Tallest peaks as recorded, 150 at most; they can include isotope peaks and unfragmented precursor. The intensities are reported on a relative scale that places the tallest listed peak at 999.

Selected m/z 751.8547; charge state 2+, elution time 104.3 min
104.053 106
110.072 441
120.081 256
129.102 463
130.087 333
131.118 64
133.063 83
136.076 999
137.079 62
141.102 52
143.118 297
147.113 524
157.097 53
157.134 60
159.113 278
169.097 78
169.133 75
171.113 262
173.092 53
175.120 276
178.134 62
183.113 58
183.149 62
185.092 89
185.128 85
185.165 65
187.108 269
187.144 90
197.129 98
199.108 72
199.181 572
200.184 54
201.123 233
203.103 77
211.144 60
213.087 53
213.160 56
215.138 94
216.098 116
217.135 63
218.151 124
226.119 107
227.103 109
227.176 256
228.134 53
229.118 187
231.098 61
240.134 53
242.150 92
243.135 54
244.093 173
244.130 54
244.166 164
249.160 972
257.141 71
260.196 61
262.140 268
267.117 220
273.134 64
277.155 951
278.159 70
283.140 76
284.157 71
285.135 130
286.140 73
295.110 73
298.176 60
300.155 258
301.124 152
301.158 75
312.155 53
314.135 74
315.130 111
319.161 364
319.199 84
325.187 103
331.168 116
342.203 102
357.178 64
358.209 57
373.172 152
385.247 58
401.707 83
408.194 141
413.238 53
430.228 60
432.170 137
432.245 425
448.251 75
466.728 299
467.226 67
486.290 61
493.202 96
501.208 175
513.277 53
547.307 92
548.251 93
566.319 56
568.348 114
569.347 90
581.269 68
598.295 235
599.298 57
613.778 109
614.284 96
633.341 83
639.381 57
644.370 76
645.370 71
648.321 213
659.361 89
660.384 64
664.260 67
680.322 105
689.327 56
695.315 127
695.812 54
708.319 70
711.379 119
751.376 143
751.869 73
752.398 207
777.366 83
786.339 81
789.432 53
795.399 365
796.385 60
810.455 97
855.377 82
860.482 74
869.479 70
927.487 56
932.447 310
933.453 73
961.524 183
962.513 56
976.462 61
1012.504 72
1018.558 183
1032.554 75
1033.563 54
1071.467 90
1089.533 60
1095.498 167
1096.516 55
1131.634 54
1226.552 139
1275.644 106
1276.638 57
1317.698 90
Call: LYMYHFTDIGDK [0.99]
Modified residues: none
Theoretical neutral mass: 1501.6912 Da
Precursor error: +2.5 ppm
Explained intensity: 51%
Protein match: Lipase maturation factor (CELE_K11G12.6, Q2L6Y0)
Position in protein: 525-536
Taxon: Caenorhabditis elegans
Observed mass: 1501.695 Da
Order taken from the database: T7-D8
Peaks accounted for: 104.053 -> Imm-M | 110.072 -> Imm-H | 120.081 -> Imm-F | 129.102 -> y1-H2O | 130.087 -> y1-NH3 | 136.076 -> Imm-Y | 137.079 -> Imm-Y isotope | 143.118 -> internal-IG-CO | 147.113 -> y1 | 171.113 -> internal-IG | 201.123 -> internal-DI-CO | 229.118 -> internal-DI | 244.130 -> y2-H2O | 249.160 -> a2 | 257.141 -> internal-HF-CO | 262.140 -> y2 | 267.117 -> internal-YM-CO | 277.155 -> b2 | 278.159 -> b2 isotope | 285.135 -> internal-HF | 286.140 -> internal-DIG | 295.110 -> internal-YM | 319.161 -> y3 | 408.194 -> b3 | 432.170 -> internal-MYH | 432.245 -> y4 | 466.728 -> y8(2+) | 467.226 -> y8(2+) isotope | 501.208 -> internal-HFTD | 548.251 -> y9(2+) | 613.778 -> y10(2+) | 614.284 -> y10(2+) isotope | 648.321 -> y6 | 680.322 -> a5 | 695.315 -> y11(2+) | 695.812 -> y11(2+) isotope | 708.319 -> b5 | 795.399 -> y7 | 855.377 -> b6 | 932.447 -> y8 | 933.453 -> y8 isotope | 1071.467 -> b8 | 1095.498 -> y9 | 1226.552 -> y10

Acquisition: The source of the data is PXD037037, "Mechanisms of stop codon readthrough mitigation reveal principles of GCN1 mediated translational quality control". Species listed for the study: Caenorhabditis elegans and Homo sapiens. Digestion of the proteins employed trypsin. Acquired on Q Exactive HF with HCD.